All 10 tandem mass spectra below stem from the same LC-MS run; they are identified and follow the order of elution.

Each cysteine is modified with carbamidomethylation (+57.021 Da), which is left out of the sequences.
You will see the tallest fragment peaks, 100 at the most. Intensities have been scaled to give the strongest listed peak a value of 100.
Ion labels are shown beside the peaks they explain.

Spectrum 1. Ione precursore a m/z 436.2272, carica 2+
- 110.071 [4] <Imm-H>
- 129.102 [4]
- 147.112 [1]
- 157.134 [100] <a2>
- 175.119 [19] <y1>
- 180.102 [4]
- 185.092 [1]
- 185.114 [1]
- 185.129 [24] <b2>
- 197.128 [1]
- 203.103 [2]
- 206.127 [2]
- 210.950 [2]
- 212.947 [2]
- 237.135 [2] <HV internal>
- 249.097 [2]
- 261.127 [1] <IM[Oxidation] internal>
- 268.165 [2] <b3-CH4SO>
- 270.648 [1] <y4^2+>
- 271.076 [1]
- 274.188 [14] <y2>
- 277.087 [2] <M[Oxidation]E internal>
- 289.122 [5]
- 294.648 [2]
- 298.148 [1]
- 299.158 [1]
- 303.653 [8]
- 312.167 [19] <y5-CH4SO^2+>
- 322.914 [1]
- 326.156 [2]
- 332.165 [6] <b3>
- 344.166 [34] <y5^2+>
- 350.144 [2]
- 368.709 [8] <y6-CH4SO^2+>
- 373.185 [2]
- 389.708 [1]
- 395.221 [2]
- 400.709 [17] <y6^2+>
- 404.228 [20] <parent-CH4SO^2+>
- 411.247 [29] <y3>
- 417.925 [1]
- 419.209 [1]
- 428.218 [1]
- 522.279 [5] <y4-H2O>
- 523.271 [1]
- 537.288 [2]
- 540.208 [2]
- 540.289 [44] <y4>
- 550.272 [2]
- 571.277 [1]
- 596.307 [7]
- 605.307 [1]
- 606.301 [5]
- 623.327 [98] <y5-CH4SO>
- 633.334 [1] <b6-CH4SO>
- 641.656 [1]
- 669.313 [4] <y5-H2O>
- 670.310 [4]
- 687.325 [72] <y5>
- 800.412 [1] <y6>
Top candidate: AIM[Oxidation]EHVR
Reliability: 99%

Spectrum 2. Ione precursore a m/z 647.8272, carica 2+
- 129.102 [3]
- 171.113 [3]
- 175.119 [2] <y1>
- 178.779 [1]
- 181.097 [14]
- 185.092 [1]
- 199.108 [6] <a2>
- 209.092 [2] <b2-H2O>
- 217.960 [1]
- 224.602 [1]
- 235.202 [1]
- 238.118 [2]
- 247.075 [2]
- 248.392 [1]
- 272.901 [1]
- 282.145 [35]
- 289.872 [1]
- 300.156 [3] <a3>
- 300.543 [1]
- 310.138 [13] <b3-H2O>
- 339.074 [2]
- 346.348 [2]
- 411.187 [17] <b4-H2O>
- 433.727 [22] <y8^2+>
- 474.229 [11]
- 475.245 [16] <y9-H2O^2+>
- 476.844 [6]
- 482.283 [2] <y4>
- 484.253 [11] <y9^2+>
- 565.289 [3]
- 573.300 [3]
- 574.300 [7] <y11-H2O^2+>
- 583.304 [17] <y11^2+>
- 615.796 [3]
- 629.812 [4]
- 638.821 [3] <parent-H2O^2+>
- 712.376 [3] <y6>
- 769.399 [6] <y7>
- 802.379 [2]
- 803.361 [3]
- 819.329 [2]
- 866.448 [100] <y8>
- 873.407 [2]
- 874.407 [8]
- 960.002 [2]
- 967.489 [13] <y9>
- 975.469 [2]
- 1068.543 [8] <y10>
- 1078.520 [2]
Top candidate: [Acetyl]-SPTTPGETAHVR
Reliability: 99%

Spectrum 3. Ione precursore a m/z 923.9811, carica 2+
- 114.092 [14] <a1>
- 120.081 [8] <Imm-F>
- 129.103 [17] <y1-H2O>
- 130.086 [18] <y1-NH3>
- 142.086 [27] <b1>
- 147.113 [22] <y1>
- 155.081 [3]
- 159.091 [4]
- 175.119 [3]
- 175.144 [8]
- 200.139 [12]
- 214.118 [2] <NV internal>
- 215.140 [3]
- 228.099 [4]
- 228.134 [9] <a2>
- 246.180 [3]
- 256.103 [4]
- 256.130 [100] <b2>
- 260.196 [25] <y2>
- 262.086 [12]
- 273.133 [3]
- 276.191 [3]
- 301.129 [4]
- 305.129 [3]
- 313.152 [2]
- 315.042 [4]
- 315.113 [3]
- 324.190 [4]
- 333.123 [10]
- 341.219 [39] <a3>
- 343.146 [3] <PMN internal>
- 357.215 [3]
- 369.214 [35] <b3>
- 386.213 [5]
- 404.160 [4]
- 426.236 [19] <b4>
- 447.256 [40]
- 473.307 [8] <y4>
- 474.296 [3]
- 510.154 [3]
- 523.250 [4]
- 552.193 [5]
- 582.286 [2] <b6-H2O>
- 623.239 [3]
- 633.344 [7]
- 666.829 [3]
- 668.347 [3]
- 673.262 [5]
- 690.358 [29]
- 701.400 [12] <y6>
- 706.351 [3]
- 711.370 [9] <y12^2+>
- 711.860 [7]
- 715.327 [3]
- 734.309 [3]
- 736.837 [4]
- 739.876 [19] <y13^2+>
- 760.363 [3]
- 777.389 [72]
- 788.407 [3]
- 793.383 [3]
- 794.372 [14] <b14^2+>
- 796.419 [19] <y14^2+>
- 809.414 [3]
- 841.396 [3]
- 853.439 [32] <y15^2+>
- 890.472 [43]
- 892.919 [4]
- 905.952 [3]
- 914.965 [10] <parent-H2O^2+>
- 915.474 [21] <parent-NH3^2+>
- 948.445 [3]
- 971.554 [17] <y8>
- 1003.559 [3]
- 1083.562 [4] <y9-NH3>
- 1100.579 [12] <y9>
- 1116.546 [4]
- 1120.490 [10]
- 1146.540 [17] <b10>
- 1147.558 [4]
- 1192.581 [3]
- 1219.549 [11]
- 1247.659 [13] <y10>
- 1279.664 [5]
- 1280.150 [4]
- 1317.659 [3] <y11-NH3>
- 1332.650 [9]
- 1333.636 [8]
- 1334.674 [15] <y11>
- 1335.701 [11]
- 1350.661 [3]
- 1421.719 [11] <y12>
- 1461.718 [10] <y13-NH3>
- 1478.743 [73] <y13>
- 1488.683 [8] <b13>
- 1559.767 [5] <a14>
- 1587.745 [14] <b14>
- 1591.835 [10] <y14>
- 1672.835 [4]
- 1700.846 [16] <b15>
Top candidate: [Acetyl]-VNIGSSFENRPMNVLK
Reliability: 99%

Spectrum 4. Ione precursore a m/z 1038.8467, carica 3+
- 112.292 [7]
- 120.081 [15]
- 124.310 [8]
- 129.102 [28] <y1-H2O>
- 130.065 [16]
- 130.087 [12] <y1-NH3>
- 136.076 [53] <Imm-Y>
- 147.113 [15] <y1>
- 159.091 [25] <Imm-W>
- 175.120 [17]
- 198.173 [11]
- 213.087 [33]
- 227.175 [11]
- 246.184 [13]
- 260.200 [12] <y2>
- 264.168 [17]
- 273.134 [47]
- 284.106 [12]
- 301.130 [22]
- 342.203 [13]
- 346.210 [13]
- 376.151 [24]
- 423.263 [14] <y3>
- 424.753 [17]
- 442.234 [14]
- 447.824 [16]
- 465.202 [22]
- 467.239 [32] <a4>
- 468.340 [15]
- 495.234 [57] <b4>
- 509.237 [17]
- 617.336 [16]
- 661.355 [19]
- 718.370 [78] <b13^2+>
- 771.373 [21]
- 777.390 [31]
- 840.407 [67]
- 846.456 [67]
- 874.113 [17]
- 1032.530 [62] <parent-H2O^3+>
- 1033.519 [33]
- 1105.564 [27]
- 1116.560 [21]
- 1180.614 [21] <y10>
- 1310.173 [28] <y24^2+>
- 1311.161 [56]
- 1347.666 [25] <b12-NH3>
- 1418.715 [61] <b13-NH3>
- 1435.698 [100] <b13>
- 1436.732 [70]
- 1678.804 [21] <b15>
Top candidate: DKNHPAVVMWSVANEPASHLESAGYYLK selected as M+1
Reliability: 90%

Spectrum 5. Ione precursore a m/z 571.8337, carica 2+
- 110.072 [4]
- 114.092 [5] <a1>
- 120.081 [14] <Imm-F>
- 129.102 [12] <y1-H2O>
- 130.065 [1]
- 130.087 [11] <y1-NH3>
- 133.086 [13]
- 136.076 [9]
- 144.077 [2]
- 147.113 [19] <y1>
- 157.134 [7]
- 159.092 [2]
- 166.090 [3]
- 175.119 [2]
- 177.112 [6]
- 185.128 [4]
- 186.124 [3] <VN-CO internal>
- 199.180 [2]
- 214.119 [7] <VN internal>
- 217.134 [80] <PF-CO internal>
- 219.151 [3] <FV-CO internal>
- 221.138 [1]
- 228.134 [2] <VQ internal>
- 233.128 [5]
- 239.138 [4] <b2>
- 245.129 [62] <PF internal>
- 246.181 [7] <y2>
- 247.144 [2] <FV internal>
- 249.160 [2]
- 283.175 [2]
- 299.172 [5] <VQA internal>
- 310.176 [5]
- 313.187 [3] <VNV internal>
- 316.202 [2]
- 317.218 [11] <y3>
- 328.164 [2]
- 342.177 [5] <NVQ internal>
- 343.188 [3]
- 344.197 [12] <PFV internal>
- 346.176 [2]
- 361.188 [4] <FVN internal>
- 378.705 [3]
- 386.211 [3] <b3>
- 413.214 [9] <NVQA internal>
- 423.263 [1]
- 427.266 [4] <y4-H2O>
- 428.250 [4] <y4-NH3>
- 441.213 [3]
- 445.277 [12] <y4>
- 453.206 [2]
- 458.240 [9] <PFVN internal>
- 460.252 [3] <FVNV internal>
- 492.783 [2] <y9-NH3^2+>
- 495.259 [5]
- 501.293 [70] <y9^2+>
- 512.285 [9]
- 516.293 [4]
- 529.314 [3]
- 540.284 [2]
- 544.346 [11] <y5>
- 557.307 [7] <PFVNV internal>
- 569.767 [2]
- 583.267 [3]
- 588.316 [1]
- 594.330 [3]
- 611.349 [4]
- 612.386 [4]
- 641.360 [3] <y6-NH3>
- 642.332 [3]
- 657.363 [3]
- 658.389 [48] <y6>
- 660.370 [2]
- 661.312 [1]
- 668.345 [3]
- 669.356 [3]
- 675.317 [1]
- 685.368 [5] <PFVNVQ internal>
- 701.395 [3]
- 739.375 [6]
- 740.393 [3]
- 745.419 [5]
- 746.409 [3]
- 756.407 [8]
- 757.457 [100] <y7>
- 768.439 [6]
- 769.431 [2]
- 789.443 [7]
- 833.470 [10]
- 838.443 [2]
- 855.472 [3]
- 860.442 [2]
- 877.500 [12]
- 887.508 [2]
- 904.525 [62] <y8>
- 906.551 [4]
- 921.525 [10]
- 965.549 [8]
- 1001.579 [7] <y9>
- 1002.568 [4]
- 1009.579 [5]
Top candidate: [Acetyl]-VPFVNVQAVK
Reliability: 99%

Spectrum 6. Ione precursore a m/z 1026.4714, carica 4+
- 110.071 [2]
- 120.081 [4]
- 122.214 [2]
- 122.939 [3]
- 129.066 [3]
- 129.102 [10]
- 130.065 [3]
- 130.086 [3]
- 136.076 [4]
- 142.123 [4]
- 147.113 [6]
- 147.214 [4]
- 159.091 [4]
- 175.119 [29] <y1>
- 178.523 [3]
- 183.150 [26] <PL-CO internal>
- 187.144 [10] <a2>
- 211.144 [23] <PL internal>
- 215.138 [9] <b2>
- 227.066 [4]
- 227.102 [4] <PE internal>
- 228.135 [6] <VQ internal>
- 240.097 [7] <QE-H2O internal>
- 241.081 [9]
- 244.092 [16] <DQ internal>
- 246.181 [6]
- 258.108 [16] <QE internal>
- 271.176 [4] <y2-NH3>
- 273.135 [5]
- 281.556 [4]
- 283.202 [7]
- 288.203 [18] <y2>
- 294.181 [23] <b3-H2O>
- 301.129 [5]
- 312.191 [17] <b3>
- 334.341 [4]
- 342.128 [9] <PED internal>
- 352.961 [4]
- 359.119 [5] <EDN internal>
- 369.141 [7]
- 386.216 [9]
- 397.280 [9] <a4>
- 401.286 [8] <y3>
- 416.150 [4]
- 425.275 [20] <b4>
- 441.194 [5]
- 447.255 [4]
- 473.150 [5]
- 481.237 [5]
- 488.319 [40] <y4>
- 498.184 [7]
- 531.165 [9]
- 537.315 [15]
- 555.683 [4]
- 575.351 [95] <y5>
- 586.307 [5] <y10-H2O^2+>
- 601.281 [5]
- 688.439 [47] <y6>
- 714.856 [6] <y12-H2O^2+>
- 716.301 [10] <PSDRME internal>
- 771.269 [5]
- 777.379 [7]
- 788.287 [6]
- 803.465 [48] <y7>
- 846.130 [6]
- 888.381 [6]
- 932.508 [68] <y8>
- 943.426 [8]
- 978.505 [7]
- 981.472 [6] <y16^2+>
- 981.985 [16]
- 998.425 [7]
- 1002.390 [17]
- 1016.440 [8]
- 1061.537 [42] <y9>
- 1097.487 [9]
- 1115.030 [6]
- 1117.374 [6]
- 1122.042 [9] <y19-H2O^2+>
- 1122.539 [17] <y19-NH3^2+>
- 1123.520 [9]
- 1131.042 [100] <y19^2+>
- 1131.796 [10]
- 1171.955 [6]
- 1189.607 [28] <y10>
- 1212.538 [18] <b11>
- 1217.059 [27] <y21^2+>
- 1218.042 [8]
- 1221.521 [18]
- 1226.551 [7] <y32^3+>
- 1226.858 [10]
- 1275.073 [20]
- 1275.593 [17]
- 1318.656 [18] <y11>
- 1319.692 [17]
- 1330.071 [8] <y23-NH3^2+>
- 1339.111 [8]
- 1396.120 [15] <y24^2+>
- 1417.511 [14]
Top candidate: LTPLPEDNSMNVDQDGDPSDRMEVQEQEEDISSLIR selected as M+1
Reliability: 90%

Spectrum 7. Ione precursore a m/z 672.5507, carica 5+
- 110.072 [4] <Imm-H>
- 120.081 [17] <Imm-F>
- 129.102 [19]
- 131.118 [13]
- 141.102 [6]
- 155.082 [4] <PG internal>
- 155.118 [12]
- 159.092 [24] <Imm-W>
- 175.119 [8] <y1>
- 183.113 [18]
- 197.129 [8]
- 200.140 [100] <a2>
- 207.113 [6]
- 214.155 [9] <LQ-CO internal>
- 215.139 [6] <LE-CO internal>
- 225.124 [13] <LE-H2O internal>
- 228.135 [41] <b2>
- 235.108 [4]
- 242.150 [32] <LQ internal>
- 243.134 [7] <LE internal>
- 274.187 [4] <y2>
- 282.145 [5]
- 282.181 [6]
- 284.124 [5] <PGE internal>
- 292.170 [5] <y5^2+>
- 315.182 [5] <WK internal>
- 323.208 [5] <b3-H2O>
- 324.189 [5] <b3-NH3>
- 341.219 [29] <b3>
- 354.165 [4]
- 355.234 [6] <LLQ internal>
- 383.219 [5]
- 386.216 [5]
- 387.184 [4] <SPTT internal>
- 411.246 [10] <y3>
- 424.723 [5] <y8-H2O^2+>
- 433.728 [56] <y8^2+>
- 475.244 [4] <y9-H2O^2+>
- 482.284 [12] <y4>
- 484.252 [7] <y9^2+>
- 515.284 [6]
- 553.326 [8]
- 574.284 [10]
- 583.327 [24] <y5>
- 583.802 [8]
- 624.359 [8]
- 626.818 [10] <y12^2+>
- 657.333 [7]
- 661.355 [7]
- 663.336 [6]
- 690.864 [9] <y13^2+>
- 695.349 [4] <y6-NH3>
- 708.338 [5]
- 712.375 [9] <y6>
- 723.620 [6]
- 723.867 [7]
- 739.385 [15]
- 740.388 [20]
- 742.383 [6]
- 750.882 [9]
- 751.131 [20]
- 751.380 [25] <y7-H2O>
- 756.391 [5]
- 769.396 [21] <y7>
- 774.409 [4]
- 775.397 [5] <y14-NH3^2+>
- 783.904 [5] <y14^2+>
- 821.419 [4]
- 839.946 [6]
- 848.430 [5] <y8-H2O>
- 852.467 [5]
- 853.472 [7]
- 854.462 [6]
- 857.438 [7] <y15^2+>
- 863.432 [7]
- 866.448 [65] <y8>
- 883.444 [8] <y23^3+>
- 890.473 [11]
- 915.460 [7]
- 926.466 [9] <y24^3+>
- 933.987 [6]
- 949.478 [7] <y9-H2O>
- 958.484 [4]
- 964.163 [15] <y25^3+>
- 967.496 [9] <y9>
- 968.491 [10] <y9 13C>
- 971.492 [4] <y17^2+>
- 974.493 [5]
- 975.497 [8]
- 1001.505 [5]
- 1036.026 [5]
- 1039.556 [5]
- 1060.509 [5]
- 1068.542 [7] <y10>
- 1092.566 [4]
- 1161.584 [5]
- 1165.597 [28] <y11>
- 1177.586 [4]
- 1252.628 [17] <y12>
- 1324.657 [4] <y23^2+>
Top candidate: NLLQLEAQEHLQLDFWKSPTTPGETAHVR
Reliability: 99%
Probably co-isolated: FSTGGDKPAIWLDAGIHAR (3+, m/z 671.35): 235.108: b2 | 624.359: y6 | 739.385: y7 | 852.467: y8 | 974.493: b10

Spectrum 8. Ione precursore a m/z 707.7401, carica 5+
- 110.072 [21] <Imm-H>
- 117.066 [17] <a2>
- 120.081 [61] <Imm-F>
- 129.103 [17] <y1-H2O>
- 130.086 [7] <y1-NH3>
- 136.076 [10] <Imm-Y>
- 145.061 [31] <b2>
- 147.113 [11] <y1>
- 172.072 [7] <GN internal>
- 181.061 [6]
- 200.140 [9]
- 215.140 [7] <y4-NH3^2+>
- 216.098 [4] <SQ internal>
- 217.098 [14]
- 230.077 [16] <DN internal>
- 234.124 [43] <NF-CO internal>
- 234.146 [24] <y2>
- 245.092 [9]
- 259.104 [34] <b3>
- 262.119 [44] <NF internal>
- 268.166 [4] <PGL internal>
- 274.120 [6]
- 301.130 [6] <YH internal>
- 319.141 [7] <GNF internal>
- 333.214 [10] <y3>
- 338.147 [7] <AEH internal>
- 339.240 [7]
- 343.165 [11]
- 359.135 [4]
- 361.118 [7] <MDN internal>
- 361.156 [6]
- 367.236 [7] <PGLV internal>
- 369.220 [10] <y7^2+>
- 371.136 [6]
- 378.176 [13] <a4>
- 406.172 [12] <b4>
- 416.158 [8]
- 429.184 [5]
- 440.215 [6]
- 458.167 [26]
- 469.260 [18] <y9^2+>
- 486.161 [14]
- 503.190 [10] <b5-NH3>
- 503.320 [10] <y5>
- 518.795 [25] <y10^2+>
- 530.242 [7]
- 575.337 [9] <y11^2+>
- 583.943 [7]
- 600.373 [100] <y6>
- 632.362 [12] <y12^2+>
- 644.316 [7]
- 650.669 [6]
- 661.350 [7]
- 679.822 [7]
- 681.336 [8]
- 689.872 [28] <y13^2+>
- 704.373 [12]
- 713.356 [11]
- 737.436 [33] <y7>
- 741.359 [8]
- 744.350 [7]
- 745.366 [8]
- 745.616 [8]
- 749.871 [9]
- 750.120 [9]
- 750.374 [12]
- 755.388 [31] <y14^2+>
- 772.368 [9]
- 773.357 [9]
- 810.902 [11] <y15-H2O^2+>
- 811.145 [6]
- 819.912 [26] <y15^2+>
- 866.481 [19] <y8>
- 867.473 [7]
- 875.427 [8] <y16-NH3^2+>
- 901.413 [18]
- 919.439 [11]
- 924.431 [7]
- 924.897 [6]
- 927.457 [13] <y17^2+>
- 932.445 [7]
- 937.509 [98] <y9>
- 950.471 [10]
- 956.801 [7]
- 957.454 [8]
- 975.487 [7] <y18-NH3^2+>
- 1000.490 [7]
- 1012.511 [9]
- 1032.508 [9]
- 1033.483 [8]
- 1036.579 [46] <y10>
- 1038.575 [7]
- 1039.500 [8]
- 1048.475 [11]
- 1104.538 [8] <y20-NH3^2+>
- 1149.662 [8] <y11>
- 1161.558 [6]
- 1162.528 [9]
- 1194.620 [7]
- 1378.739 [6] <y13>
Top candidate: SGNFNFGAYHTLEEISQEMDNLVAEHPGLVSK selected as M+1
Reliability: 90%

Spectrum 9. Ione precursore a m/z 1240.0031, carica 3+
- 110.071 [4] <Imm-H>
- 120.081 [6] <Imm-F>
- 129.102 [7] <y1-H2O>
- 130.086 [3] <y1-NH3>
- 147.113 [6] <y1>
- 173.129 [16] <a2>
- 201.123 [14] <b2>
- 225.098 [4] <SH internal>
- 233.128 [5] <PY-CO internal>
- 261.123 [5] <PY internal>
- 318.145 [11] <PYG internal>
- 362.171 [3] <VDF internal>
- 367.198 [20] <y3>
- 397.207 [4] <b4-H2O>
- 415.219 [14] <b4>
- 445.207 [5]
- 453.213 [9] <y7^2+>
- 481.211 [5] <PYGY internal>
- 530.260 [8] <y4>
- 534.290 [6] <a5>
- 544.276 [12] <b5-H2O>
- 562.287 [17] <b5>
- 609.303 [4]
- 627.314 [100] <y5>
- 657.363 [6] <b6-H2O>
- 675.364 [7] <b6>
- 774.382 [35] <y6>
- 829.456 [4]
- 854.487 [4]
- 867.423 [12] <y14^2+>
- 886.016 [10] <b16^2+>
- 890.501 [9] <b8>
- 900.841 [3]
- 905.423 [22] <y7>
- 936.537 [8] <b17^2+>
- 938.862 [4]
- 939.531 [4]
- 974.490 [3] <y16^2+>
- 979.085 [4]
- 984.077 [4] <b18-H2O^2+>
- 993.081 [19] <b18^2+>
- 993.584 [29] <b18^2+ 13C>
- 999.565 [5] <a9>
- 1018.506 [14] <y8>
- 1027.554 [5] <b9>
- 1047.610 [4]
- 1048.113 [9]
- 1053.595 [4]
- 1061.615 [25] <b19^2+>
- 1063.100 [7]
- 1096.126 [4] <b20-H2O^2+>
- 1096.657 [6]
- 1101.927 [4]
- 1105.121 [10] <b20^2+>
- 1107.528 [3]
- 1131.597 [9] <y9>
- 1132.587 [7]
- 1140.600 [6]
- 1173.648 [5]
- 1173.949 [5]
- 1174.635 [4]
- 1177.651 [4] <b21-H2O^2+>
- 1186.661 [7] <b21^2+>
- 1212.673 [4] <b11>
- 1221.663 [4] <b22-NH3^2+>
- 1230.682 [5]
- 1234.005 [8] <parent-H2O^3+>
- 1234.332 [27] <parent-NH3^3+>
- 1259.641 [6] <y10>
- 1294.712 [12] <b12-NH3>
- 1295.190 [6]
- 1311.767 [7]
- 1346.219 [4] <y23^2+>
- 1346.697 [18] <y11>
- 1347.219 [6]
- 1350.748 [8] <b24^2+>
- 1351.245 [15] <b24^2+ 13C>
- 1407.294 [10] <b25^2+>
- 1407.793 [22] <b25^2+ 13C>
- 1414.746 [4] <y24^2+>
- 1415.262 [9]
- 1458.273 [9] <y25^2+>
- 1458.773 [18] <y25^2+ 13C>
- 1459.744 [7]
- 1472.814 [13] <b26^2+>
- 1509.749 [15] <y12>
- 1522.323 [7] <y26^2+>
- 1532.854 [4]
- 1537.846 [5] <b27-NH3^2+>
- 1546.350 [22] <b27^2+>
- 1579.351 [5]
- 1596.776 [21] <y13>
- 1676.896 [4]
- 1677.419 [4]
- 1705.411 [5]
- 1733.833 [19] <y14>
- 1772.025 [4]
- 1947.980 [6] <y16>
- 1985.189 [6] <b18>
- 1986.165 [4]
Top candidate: SIVDFIKSHGKVKAFITLHSYSQLLMFPYGYK
Reliability: 99%

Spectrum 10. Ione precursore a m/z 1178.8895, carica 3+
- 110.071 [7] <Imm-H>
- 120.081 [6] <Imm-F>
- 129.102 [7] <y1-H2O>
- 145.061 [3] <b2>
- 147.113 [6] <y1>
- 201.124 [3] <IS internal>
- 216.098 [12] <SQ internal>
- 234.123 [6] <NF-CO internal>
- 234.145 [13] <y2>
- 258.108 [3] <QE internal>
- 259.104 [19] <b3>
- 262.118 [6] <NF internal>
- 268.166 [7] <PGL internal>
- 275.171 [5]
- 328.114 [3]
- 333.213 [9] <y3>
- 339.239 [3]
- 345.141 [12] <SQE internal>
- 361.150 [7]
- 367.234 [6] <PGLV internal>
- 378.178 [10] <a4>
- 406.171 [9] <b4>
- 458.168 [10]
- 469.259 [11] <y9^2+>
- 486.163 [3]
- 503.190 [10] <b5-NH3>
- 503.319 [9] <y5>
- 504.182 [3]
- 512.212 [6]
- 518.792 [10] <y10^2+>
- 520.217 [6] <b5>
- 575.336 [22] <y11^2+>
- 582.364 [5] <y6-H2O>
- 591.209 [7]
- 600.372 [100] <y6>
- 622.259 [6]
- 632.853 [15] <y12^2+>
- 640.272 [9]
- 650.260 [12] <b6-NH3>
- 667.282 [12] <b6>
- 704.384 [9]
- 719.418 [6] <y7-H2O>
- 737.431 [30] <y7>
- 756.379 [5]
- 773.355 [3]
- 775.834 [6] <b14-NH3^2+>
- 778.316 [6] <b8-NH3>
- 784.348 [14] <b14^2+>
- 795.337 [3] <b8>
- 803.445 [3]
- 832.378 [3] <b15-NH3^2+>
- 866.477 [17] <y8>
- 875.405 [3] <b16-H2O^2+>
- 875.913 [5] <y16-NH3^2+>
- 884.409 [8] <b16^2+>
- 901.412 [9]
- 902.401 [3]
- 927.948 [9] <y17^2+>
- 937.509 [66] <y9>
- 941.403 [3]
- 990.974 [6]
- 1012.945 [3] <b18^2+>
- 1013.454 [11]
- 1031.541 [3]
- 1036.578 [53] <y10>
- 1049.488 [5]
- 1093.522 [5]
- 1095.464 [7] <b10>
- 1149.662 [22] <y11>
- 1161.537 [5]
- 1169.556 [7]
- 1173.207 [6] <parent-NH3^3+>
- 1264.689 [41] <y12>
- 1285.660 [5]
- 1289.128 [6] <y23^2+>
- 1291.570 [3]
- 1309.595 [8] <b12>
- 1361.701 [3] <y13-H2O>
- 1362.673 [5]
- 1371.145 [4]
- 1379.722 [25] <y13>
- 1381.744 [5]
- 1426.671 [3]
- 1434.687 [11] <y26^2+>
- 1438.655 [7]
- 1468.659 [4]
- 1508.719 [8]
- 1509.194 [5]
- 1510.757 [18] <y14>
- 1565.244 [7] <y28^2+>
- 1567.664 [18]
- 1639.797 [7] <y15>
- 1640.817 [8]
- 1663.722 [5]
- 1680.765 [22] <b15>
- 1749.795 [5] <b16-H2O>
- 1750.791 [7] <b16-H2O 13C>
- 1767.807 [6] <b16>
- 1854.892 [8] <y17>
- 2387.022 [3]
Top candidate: SGNFNFGAYHTLEEISQEMDN[Deamidated]LVAEHPGLVSK
Reliability: 99%

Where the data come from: Organism: Homo sapiens. The protease used was trypsin. Ions fragmented via HCD.